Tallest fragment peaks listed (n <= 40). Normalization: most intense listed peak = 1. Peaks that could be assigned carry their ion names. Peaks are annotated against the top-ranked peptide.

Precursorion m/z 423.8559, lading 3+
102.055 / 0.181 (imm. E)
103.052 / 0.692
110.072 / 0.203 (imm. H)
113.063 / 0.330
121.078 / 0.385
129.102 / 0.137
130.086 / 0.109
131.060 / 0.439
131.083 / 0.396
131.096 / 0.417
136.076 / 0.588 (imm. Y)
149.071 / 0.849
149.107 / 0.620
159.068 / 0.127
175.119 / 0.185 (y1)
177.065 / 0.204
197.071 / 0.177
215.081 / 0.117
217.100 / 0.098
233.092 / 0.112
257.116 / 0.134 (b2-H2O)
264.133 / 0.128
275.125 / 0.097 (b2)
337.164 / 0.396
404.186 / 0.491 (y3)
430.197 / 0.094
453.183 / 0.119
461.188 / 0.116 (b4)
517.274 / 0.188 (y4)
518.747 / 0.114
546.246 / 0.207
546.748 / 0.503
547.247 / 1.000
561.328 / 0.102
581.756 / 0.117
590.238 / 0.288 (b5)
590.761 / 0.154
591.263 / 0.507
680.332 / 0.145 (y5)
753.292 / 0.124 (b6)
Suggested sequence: HHDAEYINDR [very likely]
Formula: C53H76N18O19
Theoretical neutral mass: 1268.5534 Da
Precursor mass error: -5.9 ppm
Intensity explained: 24%
Cleavages seen: 6 of 9
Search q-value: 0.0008
Protein: HMA domain-containing protein (LOC112283669, A0A2K1KDZ1)
Residues: 316-325
Precursor neutral mass: 1268.546 Da
Residues whose order the peaks leave open: D3-A4, N8-D9

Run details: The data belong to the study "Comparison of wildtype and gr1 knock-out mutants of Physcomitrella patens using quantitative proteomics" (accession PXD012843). Organism of origin: Physcomitrium patens. Conditions of this sample: material: protonema; treatment: low light; mixed genotypes: wild type background (plastid roGFP2 sensor line) and gr1 knockout. Protein digestion was performed with trypsin. Mass spectrometer: Q Exactive. Fragmentation method: HCD.